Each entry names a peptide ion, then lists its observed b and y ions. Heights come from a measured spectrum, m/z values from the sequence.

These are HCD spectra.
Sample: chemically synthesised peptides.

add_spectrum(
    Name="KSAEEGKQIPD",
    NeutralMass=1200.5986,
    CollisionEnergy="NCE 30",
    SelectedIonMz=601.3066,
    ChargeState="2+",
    mzs=[216.134, 231.098, 344.182, 416.214, 429.719, 486.261, 534.788, 545.257, 602.278, 657.357, 730.373, 786.399, 858.432, 971.516, 986.479, 1073.511],
    intensities=[20, 999, 40, 20, 30, 80, 50, 30, 20, 20, 70, 10, 70, 480, 20, 30],
    ion=["b2", "y2", "y3", "b4", "b8^2", "b9^2", "b10^2", "b5", "b6", "y6", "b7", "y7", "b8", "b9", "y9", "y10"]
)

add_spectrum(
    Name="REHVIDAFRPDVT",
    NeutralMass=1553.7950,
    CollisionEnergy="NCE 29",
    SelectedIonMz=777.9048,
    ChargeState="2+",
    mzs=[120.066, 286.151, 423.210, 431.214, 562.802, 635.362, 668.841, 699.854, 718.376, 750.389, 805.420, 821.426, 920.447, 968.495, 1033.531, 1269.659, 1398.701],
    intensities=[40, 50, 30, 40, 220, 30, 999, 20, 170, 440, 390, 60, 40, 50, 110, 60, 50],
    ion=["y1", "b2", "b3", "y4", "b9^2", "b5", "b11^2", "y12^2", "b12^2", "b6", "y7", "b7", "y8", "b8", "y9", "y11", "y12"]
)

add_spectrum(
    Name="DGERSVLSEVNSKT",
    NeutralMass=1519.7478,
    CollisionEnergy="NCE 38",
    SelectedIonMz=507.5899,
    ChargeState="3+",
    mzs=[120.066, 173.056, 248.160, 273.119, 274.656, 302.098, 322.654, 335.193, 379.196, 422.712, 449.235, 458.199, 487.233, 545.231, 548.304, 644.300, 677.346, 757.384, 764.378, 844.416, 877.463, 973.458],
    intensities=[180, 30, 250, 20, 30, 20, 40, 220, 10, 20, 390, 110, 10, 370, 310, 999, 110, 270, 260, 100, 30, 170],
    ion=["y1", "b2", "y2", "b5^2", "y5^2", "b3", "b6^2", "y3", "b7^2", "b8^2", "y4", "b4", "b9^2", "b5", "y5", "b6", "y6", "b7", "y7", "b8", "y8", "b9"]
)

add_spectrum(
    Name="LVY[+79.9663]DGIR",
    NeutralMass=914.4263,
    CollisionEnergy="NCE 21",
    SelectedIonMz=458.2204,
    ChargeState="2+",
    mzs=[175.119, 213.160, 345.224, 401.678, 456.189, 460.251, 571.216, 703.281, 802.349],
    intensities=[30, 270, 70, 160, 50, 70, 30, 999, 210],
    ion=["y1", "b2", "y3", "y6^2", "b3", "y4", "b4", "y5", "y6"]
)

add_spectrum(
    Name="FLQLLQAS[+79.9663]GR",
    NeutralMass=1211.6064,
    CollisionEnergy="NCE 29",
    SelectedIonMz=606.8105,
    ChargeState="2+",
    mzs=[175.119, 232.140, 261.160, 389.218, 399.139, 470.176, 502.302, 615.386, 711.319, 824.403, 952.461],
    intensities=[290, 260, 769, 999, 140, 120, 400, 140, 779, 799, 190],
    ion=["y1", "y2", "b2", "b3", "y3", "y4", "b4", "b5", "y6", "y7", "y8"]
)

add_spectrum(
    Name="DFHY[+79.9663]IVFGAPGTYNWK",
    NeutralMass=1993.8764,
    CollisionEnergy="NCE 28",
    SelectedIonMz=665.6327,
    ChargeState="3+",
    mzs=[147.113, 333.192, 400.162, 433.214, 447.235, 468.732, 530.220, 610.298, 643.191, 711.346, 756.275, 768.367, 855.344, 865.420, 936.457, 993.479, 1002.412, 1059.434, 1130.471],
    intensities=[50, 30, 20, 999, 60, 20, 50, 30, 200, 90, 260, 250, 320, 829, 20, 80, 90, 220, 180],
    ion=["y1", "y2", "b3", "y7^2", "y3", "y8^2", "b8^2", "y4", "b4", "y5", "b5", "y6", "b6", "y7", "y8", "y9", "b7", "b8", "b9"]
)

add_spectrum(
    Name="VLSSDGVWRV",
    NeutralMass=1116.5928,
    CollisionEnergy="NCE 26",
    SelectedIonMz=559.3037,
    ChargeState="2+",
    mzs=[118.086, 213.160, 274.187, 300.192, 453.227, 460.267, 500.764, 509.769, 616.357, 731.383, 818.416, 905.448, 1000.521, 1018.532],
    intensities=[10, 270, 20, 50, 10, 80, 40, 20, 120, 90, 150, 999, 10, 90],
    ion=["y1", "b2", "y2", "b3", "y8^2", "y3", "b9^2", "y9^2", "y5", "y6", "y7", "y8", "b9", "y9"]
)

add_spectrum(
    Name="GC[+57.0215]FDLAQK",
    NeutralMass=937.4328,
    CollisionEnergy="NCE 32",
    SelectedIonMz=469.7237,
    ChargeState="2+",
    mzs=[147.113, 218.059, 275.171, 346.208, 365.128, 441.213, 459.293, 480.155, 574.320, 721.388],
    intensities=[230, 619, 250, 350, 20, 50, 400, 20, 470, 999],
    ion=["y1", "b2", "y2", "y3", "b3", "y7^2", "y4", "b4", "y5", "y6"]
)

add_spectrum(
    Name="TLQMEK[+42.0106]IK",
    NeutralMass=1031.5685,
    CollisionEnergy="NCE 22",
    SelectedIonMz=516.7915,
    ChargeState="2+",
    mzs=[147.113, 215.139, 260.197, 343.198, 409.726, 430.302, 466.268, 474.238, 559.345, 603.281, 690.385, 773.386, 818.444, 886.470, 931.528],
    intensities=[70, 519, 40, 140, 539, 60, 100, 30, 120, 10, 440, 20, 999, 40, 10],
    ion=["y1", "b2", "y2", "b3", "y6^2", "y3", "y7^2", "b4", "y4", "b5", "y5", "b6", "y6", "b7", "y7"]
)

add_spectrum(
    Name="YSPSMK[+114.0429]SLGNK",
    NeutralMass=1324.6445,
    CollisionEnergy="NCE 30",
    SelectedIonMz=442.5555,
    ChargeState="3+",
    mzs=[147.113, 251.103, 261.156, 318.177, 380.719, 431.261, 446.239, 489.755, 518.293, 538.282, 581.798, 760.431, 891.472, 978.504],
    intensities=[170, 390, 120, 340, 50, 180, 30, 70, 400, 999, 120, 120, 110, 210],
    ion=["y1", "b2", "y2", "y3", "y6^2", "y4", "y7^2", "y8^2", "y5", "y9^2", "y10^2", "y6", "y7", "y8"]
)

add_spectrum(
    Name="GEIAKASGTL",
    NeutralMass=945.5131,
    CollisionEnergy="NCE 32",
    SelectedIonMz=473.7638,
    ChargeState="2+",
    mzs=[132.102, 187.071, 233.150, 290.171, 300.155, 329.182, 371.193, 377.203, 380.732, 448.240, 499.287, 570.325, 576.335, 647.372, 657.357, 714.378, 760.456, 815.426],
    intensities=[559, 689, 140, 20, 220, 10, 90, 20, 20, 80, 40, 70, 430, 999, 60, 80, 410, 80],
    ion=["y1", "b2", "y2", "y3", "b3", "b7^2", "b4", "y4", "y8^2", "y5", "b5", "b6", "y6", "y7", "b7", "b8", "y8", "b9"]
)

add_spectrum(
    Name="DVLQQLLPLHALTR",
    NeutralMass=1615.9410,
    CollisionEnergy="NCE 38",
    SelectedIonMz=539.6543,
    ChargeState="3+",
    mzs=[175.119, 215.103, 276.167, 299.177, 328.187, 355.719, 389.251, 404.245, 456.245, 460.288, 460.787, 597.347, 710.431, 807.484, 920.568, 1033.652, 1161.710],
    intensities=[70, 330, 30, 270, 50, 50, 80, 390, 10, 240, 80, 270, 100, 999, 190, 100, 50],
    ion=["y1", "b2", "y2", "y5^2", "b3", "y6^2", "y3", "y7^2", "b4", "y4", "y8^2", "y5", "y6", "y7", "y8", "y9", "y10"]
)

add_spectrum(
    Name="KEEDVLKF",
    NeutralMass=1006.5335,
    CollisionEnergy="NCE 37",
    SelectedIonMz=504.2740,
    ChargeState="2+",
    mzs=[166.086, 258.145, 294.181, 387.187, 407.265, 502.214, 601.283, 714.367, 750.403, 879.446],
    intensities=[500, 250, 999, 312, 125, 624, 687, 500, 125, 125],
    ion=["y1", "b2", "y2", "b3", "y3", "b4", "b5", "b6", "y6", "y7"]
)

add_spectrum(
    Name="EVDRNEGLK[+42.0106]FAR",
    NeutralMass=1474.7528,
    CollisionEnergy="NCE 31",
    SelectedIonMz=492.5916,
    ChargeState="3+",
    mzs=[175.119, 197.116, 246.156, 282.169, 338.711, 393.224, 563.330, 566.815, 614.289, 615.809, 624.328, 673.862, 676.414, 733.436, 743.332, 800.353, 862.478, 913.437, 976.521],
    intensities=[190, 20, 200, 150, 40, 789, 999, 110, 20, 60, 529, 100, 180, 210, 30, 140, 10, 130, 10],
    ion=["y1", "y3^2", "y2", "y4^2", "y5^2", "y3", "y4", "y9^2", "b5", "b10^2", "y10^2", "y11^2", "y5", "y6", "b6", "b7", "y7", "b8", "y8"]
)